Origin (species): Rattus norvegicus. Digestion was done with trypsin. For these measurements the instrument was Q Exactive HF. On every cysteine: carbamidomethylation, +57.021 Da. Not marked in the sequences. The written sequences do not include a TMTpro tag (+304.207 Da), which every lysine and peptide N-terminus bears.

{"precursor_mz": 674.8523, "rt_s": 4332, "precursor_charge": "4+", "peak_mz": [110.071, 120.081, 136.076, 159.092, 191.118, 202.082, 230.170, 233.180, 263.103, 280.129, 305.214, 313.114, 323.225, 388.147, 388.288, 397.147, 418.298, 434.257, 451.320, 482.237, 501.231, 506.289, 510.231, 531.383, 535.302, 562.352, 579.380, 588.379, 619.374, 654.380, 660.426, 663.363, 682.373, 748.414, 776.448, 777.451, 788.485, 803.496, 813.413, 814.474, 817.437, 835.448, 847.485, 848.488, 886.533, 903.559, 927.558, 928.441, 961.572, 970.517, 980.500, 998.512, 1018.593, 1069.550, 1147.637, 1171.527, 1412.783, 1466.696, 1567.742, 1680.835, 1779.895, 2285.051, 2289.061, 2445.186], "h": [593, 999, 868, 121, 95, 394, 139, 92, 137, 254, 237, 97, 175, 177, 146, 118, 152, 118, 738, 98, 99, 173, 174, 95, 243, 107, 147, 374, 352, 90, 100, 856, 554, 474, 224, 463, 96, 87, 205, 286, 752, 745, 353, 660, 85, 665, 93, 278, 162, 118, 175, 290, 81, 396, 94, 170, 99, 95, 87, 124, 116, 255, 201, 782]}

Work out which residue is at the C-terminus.
Lysine, written K.

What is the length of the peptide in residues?
18 residues long.

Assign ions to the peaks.
mz,ion
451.32,y1 +K
579.38,y2 +Q
903.56,y5 +PNL
1412.78,y10
434.26,b1 +E
535.30,b2 +T
682.37,b3 +F
813.41,b4 +M
928.44,b5 +D
1171.53,b7 +NE
562.35,y2-NH3
886.53,y5-NH3
654.38,a3
397.15,int. DGSH
110.07,imm. H
120.08,imm. F
305.21,intact tag

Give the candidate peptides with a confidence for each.
ETFMDNEIDGSHLPNLQK, firm, 99%

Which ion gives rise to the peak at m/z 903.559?
m/z 903.559: y5, the last 5 residues (PNLQK), charge 1+.

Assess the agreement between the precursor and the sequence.
The expected m/z is 674.8516, making the error +1.0 ppm.